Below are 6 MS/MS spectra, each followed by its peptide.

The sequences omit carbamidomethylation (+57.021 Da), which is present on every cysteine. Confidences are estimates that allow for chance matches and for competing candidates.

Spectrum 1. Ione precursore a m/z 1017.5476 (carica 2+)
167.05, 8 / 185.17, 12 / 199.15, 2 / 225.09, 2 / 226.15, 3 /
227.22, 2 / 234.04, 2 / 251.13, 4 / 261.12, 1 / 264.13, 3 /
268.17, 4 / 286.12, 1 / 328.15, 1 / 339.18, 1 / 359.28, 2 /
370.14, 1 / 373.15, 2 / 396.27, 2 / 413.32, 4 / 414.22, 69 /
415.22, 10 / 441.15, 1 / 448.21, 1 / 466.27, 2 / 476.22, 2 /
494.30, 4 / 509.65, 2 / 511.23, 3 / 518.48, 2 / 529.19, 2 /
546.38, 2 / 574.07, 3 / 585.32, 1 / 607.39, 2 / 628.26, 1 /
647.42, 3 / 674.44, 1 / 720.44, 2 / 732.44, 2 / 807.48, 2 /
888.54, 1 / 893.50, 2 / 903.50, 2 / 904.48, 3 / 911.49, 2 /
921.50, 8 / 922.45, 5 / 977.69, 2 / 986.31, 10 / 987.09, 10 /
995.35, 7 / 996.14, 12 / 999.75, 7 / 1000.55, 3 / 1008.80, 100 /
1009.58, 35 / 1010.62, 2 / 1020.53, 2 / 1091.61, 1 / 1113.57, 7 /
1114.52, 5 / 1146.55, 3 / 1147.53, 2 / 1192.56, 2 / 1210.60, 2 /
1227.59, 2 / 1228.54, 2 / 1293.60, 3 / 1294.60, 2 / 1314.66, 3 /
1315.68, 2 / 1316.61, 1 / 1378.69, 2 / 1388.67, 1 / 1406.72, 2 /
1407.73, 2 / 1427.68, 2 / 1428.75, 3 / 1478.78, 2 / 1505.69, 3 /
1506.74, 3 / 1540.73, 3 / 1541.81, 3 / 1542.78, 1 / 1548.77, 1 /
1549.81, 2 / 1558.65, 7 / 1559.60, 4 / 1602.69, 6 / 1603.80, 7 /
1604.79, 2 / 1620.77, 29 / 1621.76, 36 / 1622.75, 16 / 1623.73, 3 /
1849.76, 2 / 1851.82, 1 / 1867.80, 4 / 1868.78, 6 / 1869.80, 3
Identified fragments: 185.17 [y1]; 286.12 [y2]; 414.22 [y4]; 529.19 [y5]; 1113.57 [y10]; 1227.59 [y11]; 1314.66 [y12]; 1427.68 [y13]; 1540.73 [y14]; 264.13 [b2]; 494.30 [b4]; 921.50 [b8]; 1146.55 [b10]; 1293.60 [b11]; 1406.72 [b12]; 1505.69 [b13]; 1620.77 [b14]; 167.05 [y1-H2O]; 268.17 [y2-H2O]; 396.27 [y4-H2O]; 511.23 [y5-H2O]; 903.50 [b8-H2O]; 904.48 [b8-NH3]; 1603.80 [b14-NH3]; 1008.80 [p-H2O 2+]; 415.22 [y4 13C]; 922.45 [b8 13C]; 1114.52 [y10 13C]; 1147.53 [b10 13C]; 1228.54 [y11 13C]; 1294.60 [b11 13C]; 1315.68 [y12 13C]; 1407.73 [b12 13C]; 1506.74 [b13 13C]; 1541.81 [y14 13C]; 1604.79 [b14-NH3 13C]; 1621.76 [b14 13C]
ID: R(+10.01)PTELLSNPQFIVDGATR(+10.01), probability 99%
Modified residues: a heavy SILAC label on R1 and a heavy SILAC label on R18

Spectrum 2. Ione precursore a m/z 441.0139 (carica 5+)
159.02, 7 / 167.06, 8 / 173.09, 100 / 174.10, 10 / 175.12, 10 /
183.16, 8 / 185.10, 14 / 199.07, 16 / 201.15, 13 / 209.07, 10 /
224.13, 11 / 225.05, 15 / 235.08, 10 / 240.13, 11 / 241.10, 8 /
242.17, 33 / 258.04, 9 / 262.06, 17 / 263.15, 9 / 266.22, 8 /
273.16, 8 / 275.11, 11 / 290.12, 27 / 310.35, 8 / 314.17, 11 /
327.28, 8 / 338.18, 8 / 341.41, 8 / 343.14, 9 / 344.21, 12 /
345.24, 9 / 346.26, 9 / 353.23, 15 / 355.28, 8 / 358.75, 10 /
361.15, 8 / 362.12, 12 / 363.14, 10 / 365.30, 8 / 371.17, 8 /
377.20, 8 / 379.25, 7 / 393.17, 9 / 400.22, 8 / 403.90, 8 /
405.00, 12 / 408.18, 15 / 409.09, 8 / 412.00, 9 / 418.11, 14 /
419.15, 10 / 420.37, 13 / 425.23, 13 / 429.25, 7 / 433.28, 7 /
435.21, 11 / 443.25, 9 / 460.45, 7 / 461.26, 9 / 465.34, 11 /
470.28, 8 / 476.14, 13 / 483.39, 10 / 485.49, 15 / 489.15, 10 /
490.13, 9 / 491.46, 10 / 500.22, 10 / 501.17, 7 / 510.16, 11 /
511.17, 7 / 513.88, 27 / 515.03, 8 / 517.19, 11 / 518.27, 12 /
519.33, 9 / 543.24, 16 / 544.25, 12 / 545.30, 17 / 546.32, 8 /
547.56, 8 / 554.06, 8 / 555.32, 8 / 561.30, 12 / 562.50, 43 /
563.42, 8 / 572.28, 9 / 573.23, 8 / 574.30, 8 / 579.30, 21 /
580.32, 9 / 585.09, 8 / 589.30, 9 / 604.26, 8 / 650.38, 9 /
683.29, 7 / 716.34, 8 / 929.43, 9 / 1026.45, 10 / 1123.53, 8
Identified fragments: 242.17 [y2]; 371.17 [y3]; 579.30 [y5]; 716.34 [y6]; 929.43 [y9]; 1026.45 [y10]; 513.88 [y10 2+]; 1123.53 [y11]; 562.50 [y11 2+]; 201.15 [b2]; 361.15 [b3]; 224.13 [y2-H2O]; 353.23 [y3-H2O]; 561.30 [y5-H2O]; 183.16 [b2-H2O]; 173.09 [a2]; 343.14 [b3-H2O or y10 3+]; 425.23 [y4-NH3 or b11 3+]; 580.32 [y5 13C]
ID: SLCEQVSHHPPAAAHHAESK(+8.01), probability 99%
Modified residues: a heavy SILAC label on K20

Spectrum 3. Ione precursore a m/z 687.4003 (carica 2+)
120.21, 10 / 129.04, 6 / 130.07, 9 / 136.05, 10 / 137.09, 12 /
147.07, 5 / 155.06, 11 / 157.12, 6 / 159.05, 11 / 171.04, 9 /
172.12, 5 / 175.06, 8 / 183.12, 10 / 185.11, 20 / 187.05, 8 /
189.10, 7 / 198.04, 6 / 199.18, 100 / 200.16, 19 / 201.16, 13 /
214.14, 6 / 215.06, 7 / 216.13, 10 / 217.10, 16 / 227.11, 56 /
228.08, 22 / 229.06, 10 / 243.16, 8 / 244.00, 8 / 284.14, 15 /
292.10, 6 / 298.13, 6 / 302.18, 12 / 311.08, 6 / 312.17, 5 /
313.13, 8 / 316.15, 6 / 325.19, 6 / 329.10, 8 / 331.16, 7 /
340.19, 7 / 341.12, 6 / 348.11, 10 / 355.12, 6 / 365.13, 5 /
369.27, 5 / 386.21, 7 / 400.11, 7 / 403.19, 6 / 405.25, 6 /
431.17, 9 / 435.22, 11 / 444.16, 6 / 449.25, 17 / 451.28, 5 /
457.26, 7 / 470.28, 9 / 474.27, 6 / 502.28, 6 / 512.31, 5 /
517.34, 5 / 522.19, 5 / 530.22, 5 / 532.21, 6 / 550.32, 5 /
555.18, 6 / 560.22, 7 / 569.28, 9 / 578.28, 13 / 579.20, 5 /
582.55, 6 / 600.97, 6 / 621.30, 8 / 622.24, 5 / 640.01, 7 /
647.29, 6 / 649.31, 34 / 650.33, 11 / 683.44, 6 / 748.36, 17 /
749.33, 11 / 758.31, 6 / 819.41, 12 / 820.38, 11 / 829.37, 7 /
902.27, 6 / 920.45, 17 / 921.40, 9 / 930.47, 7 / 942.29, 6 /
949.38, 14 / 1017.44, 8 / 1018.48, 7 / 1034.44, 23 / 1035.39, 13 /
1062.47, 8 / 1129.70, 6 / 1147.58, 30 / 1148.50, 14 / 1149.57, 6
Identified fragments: 155.06 [y1]; 302.18 [y2]; 449.25 [y3]; 578.28 [y4]; 649.31 [y5]; 748.36 [y6]; 819.41 [y7]; 920.45 [y8]; 1034.44 [y9]; 1147.58 [y10]; 227.11 [b2]; 340.19 [b3]; 137.09 [y1-H2O]; 284.14 [y2-H2O]; 431.17 [y3-H2O]; 560.22 [y4-H2O]; 1017.44 [y9-NH3]; 199.18 [a2]; 579.20 [y4 13C]; 650.33 [y5 13C]; 749.33 [y6 13C]; 921.40 [y8 13C]; 1035.39 [y9 13C]; 1148.50 [y10 13C]
ID: IILNTAVAEFFK(+8.01), probability 99%
Modified residues: a heavy SILAC label on K12

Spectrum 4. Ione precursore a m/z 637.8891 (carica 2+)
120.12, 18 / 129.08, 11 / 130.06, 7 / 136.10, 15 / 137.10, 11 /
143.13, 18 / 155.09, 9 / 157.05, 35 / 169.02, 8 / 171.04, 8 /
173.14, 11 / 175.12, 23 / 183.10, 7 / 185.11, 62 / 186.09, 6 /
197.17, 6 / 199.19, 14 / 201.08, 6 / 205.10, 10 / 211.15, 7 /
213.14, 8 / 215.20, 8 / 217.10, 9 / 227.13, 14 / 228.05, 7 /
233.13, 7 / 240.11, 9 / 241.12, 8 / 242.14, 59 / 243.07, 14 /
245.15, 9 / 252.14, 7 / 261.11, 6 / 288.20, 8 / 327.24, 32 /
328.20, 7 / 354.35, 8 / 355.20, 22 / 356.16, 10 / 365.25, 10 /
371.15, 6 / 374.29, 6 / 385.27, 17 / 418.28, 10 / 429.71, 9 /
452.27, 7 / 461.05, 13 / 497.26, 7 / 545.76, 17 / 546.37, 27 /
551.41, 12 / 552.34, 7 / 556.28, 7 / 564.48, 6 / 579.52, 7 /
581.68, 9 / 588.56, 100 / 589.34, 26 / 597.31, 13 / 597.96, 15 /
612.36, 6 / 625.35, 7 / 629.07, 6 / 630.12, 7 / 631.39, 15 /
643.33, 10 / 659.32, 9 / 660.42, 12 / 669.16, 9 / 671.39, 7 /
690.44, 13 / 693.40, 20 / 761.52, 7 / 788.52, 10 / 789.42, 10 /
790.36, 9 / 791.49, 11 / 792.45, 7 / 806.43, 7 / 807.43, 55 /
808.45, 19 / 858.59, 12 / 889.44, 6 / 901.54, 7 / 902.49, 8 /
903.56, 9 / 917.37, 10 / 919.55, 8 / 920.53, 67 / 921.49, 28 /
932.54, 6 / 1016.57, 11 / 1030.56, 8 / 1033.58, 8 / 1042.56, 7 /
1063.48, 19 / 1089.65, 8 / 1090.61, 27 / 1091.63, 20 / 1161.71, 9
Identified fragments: 155.09 [y1]; 252.14 [y2]; 418.28 [y3]; 546.37 [y4]; 693.40 [y5]; 807.43 [y6]; 920.53 [y7]; 461.05 [y7 2+]; 1033.58 [y8]; 1090.61 [y9]; 1161.71 [y10]; 185.11 [b2]; 242.14 [b3]; 355.20 [b4]; 902.49 [y7-H2O]; 1016.57 [y8-NH3]; 564.48 [b6-H2O]; 157.05 [a2]; 327.24 [a4]; 629.07 [p-H2O 2+]; 120.12 [imm(F)]; 808.45 [y6 13C]; 921.49 [y7 13C]; 1091.63 [y9 13C]
ID: LAGIINFQR(+10.01)PK(+8.01), probability 99%
Modified residues: a heavy SILAC label on R9 and a heavy SILAC label on K11

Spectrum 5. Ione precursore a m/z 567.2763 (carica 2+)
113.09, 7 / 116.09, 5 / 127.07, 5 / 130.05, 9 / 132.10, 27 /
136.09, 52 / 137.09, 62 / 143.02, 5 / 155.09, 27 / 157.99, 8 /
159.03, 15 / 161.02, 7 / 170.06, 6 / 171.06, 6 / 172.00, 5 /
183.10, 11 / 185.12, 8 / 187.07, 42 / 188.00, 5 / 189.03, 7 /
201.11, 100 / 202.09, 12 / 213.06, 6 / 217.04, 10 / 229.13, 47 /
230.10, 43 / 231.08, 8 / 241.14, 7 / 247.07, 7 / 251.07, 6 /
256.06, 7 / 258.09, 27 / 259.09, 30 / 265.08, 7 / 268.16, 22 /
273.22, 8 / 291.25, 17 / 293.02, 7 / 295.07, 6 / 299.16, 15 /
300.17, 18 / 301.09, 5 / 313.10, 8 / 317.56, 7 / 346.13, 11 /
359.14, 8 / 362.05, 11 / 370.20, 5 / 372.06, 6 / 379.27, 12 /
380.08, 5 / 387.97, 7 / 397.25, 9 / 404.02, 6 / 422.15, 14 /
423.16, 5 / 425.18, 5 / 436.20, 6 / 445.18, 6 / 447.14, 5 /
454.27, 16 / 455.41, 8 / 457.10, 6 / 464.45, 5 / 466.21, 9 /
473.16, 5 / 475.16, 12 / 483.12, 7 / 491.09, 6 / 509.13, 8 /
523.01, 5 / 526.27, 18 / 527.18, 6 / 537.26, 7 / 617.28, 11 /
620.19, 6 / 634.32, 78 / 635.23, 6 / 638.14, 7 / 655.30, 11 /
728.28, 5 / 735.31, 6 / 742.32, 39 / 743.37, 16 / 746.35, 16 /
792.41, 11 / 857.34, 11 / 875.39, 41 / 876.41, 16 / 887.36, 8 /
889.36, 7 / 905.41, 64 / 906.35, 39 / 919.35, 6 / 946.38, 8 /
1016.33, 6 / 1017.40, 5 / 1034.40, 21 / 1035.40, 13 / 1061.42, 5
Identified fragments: 155.09 [y1]; 268.16 [y2]; 397.25 [y3]; 526.27 [y4]; 655.30 [y5]; 742.32 [y6]; 905.41 [y7]; 1034.40 [y8]; 229.13 [b2]; 137.09 [y1-H2O]; 379.27 [y3-H2O]; 887.36 [y7-H2O]; 201.11 [a2]; 136.09 [imm(Y)]; 527.18 [y4 13C]; 743.37 [y6 13C]; 906.35 [y7 13C]; 1035.40 [y8 13C]
ID: VEYSEEELK(+8.01), probability 99%
Modified residues: a heavy SILAC label on K9

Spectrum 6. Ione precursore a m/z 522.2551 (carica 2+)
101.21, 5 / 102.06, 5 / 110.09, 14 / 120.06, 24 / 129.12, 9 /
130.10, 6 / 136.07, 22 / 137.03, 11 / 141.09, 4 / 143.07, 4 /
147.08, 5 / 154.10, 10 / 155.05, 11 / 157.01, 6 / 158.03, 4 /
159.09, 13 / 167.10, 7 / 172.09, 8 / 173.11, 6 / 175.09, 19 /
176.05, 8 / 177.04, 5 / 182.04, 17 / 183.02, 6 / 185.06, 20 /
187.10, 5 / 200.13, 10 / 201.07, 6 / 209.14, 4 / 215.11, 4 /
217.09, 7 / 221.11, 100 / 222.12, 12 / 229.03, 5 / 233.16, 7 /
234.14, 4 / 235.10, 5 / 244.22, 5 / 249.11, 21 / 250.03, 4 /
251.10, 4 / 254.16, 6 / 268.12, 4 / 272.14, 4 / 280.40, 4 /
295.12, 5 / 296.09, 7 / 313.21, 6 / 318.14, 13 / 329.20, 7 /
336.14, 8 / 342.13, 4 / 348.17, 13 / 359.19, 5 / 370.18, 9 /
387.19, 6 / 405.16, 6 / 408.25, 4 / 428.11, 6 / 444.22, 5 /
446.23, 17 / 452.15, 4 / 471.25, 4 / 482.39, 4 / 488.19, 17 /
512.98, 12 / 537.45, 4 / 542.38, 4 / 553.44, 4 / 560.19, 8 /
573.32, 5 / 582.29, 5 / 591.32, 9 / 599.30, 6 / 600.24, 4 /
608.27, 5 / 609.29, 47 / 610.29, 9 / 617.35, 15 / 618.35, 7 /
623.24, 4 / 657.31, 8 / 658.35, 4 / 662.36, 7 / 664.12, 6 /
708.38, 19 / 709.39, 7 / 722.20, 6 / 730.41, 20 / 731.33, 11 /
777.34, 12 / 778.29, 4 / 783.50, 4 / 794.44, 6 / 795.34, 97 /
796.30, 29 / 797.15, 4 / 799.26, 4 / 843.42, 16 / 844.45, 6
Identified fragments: 185.06 [y1]; 272.14 [y2]; 359.19 [y3]; 446.23 [y4]; 609.29 [y5]; 708.38 [y6]; 795.34 [y7]; 249.11 [b2]; 336.14 [b3]; 167.10 [y1-H2O]; 254.16 [y2-H2O]; 342.13 [y3-NH3]; 777.34 [y7-H2O]; 318.14 [b3-H2O]; 221.11 [a2]; 120.06 [imm(F)]; 136.07 [imm(Y)]; 610.29 [y5 13C]; 709.39 [y6 13C]; 796.30 [y7 13C]
ID: TFSVYSSSR(+10.01), probability 99%
Modified residues: a heavy SILAC label on R9

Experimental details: Sample origin: Homo sapiens. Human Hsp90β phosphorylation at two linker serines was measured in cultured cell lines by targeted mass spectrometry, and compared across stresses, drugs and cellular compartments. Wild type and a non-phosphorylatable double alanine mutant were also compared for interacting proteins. MS used: Orbitrap Fusion. Fragment tolerance: 0.5 m/z.